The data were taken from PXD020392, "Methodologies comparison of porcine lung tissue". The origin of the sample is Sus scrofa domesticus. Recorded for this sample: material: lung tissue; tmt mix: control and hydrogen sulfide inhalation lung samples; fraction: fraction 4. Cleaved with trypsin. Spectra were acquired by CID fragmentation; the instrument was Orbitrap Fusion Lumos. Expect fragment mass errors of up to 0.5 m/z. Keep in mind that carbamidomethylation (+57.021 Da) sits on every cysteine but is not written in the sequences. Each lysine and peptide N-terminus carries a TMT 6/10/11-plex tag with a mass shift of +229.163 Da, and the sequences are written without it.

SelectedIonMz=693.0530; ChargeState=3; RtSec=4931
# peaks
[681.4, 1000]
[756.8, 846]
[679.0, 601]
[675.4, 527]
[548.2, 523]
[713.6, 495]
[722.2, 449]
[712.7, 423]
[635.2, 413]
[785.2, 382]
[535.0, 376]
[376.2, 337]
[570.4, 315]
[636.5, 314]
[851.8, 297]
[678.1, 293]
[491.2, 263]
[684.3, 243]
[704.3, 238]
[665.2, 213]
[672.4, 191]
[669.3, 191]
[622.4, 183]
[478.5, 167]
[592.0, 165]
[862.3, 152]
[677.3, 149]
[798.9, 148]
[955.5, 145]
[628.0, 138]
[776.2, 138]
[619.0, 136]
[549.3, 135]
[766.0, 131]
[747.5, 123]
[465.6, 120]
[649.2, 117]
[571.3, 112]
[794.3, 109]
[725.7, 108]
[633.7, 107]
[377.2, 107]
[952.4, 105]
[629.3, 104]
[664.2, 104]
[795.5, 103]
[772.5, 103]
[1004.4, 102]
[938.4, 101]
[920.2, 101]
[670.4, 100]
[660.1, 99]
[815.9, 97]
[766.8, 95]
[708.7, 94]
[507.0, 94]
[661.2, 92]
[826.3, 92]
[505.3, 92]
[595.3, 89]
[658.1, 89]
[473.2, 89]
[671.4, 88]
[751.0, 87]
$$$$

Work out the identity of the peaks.
- 376.2: y1
- 491.2: y2
- 548.2: y3
- 635.2: y4
- 722.2: y5
- 938.4: y7
- 505.3: y8^2+
- 826.3: b6
- 955.5: b7
- 535.0: b8^2+
- 570.4: b9^2+
- 628.0: b10^2+
- 473.2: y2-H2O
- 704.3: y5-H2O
- 377.2: y1 13C
- 549.3: y3 13C

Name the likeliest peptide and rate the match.
VAAEILEIADTSSGDK, 99%

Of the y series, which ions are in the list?
y1, y2, y3, y4, y5, y7 and y8.

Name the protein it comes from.
Annexin (A0A8D1TFV6), residues 525 to 540 (other genes whose proteins hold it: 24).